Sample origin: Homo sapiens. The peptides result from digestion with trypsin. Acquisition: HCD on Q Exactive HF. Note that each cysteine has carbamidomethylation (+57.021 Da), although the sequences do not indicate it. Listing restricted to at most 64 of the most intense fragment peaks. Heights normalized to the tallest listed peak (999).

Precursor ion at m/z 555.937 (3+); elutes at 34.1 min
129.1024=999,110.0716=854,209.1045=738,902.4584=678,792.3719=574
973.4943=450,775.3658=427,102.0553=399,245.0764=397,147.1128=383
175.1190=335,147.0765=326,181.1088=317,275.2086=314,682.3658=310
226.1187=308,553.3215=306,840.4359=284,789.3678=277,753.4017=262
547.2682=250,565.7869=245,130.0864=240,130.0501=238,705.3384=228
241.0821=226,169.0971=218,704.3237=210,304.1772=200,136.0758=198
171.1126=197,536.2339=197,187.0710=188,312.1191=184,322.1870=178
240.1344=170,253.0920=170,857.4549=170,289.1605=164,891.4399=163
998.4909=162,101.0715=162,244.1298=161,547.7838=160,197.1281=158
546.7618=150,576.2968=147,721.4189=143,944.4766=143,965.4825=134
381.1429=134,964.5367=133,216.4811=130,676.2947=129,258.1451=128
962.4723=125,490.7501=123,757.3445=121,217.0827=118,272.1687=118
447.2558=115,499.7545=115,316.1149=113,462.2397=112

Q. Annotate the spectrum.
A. 147.1128 -> y1; 275.2086 -> y2; 447.2558 -> y4; 576.2968 -> y5; 705.3384 -> y6; 792.3719 -> y7; 891.4399 -> y8; 962.4723 -> y9; 565.7869 -> y11 2+; 244.1298 -> b2; 536.2339 -> b4; 704.3237 -> b6; 775.3658 -> b7; 129.1024 -> y1-H2O; 130.0864 -> y1-NH3; 944.4766 -> y9-H2O; 226.1187 -> b2-H2O; 757.3445 -> b7-H2O; 240.1344 -> int PAA; 258.1451 -> int AVS; 316.1149 -> int EQ(+0.98)G; 102.0553 -> imm(E); 136.0758 -> imm(Y)

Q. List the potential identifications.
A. DKYEPAAVSEQ(+0.98)GDKK
Confidence: 99%
Close rivals: none

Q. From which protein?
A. Sodium/potassium-transporting ATPase subunit alpha-1 (ATP1A1, P05023), residues 8 to 22.

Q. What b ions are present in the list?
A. b2, b4, b6 and b7.